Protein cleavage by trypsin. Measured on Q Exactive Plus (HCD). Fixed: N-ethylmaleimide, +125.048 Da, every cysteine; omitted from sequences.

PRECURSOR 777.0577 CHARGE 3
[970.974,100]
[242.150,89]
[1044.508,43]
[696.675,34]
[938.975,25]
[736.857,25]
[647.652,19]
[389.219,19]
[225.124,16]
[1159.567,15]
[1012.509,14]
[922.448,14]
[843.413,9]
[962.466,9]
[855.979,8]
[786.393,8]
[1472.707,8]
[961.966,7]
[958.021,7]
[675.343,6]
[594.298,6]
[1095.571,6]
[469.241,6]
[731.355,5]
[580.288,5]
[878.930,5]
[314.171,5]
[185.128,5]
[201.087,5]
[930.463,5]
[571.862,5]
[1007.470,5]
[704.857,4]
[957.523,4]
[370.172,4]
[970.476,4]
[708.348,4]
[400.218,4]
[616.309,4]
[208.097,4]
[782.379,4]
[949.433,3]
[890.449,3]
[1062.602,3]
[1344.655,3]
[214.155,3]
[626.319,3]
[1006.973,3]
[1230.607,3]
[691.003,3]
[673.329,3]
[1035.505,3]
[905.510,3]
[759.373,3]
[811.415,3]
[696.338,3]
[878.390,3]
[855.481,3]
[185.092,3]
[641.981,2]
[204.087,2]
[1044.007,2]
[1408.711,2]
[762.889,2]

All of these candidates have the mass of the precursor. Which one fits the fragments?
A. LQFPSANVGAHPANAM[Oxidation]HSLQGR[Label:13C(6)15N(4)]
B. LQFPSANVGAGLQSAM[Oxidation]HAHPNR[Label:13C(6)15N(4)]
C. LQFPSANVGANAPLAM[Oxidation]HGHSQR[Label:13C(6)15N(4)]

C
b and y ions that find a matching peak: 13 for A, 13 for B and 21 for C.

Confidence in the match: almost certain
Interpreted peaks: y19(2+) 970.974, b2 242.150, y20(2+) 1044.508, y20(3+) 696.675, y19-CH4SO(2+) 938.975, y14(2+) 736.857, y19(3+) 647.652, b3 389.219, b2-NH3 225.124, y10 1159.567, y20-CH4SO(2+) 1012.509, y18(2+) 922.448, y16(2+) 843.413, y19-NH3(2+) 962.466, y15(2+) 786.393, y14 1472.707, y19-H2O(2+) 961.966, y5 594.298, y10-CH4SO 1095.571, b4-NH3 469.241, y6 731.355, y10(2+) 580.288, y17(2+) 878.930, y1 185.128, y14-CH4SO(2+) 704.857, internal-PSAN 370.172, y13(2+) 708.348, y3 400.218, y8 949.433, y18-CH4SO(2+) 890.449, y12 1344.655, a2 214.155, y11 1230.607, y20-H2O(2+) 1035.505, y16-CH4SO(2+) 811.415, y7 878.390, internal-PS 185.092, y14-CH4SO 1408.711